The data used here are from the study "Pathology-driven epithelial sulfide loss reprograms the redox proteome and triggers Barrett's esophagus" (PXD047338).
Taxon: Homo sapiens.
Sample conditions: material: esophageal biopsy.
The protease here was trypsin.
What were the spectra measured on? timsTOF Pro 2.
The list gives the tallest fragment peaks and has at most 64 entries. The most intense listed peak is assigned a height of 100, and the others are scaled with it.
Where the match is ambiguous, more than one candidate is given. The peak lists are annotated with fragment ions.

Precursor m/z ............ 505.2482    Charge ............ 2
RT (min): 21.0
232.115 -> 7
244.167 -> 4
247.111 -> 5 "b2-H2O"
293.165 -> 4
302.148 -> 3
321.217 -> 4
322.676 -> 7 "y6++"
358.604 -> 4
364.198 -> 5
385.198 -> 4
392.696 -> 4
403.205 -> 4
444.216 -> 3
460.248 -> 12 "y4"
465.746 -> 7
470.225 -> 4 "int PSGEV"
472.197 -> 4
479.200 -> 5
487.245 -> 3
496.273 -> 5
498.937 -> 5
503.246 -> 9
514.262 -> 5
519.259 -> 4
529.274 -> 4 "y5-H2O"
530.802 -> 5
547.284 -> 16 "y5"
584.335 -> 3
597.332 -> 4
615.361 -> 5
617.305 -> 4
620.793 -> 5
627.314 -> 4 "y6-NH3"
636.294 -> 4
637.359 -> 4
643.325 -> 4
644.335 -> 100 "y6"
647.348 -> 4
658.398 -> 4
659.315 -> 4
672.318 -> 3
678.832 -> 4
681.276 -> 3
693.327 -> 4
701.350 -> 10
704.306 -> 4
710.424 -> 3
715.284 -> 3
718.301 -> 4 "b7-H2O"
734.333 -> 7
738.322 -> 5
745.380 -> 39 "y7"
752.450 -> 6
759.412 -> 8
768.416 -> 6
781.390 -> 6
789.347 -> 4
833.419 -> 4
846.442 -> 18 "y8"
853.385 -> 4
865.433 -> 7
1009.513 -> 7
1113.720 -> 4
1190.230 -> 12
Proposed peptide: YTTPSGEVR (prob. 0.99)
PTMs: none | Chemical formula: C43H68N12O16 | Mass error: -5.7 ppm | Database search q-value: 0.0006 | Measured neutral mass: 1008.482 Da | Order not fixed by the main ion series: G6-R9